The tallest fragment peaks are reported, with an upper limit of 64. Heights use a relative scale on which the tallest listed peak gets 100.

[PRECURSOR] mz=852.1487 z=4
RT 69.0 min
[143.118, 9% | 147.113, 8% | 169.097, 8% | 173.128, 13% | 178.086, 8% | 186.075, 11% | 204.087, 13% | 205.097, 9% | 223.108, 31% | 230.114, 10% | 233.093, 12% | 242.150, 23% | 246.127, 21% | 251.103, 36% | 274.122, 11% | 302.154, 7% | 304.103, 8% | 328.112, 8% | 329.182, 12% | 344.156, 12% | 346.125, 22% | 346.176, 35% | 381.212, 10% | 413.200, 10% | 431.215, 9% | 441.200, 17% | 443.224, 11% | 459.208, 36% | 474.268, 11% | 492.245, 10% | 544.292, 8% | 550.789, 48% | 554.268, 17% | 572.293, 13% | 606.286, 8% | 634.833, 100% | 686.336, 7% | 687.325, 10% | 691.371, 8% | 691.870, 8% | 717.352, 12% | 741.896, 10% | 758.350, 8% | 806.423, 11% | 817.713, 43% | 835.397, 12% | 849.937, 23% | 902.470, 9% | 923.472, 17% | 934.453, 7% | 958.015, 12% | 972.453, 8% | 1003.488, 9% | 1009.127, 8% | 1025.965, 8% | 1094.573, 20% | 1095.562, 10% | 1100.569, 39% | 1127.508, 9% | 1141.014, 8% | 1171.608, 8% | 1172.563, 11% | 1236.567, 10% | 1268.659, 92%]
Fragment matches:
y1 +K 147.11
y4 +AQQ 474.27
y6 +NE 717.35
y8 +GK 902.47
y10 +PT 1100.57
y10++ 550.79
y11 +A 1171.61
y12 +P 1268.66
y12++ 634.83
y13++ +I 691.37
y14++ +T 741.90
y15++ +E 806.42
y16++ +S 849.94
y17++ +F 923.47
y18++ +C[+305.0682] 1127.51
y20++ +AF 1236.57
b2 +YS 251.10
b4 +IQ 492.25
b5 +N 606.29
b7 +TQ 835.40
y8-NH3++ 443.22
b2-H2O 233.09
b3-H2O 346.18
a2 223.11
internal PA 169.10
internal TQ 230.11
internal IQ 242.15
internal SIQ 329.18
internal QNT 344.16
internal SETI 431.22
y13++ isotope 691.87
Best hit: YSIQNTQVAFC[+305.0682]FSETIPAPTGKNEAQQK
Probability correct: 0.90
Mods: glutathionylation on C11
Calculated monoisotopic mass: 3404.5653 Da
Backbone bonds with an ion: 18 of 27
Observed mass: 3404.566 Da
Residues whose order the peaks leave open: Y1-S2, I3-Q4, T6-Q7, A9-F10, P19-T20, G21-K22, N23-E24, A25-Q27

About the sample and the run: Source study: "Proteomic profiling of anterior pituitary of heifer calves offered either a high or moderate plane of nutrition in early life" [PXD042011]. The origin of the sample is Bos taurus. Recorded for this sample: material: anterior pituitary; treatment: high plane of nutrition; time: 21 weeks of age. The protease here was trypsin. Instrument: Q Exactive HF, HCD.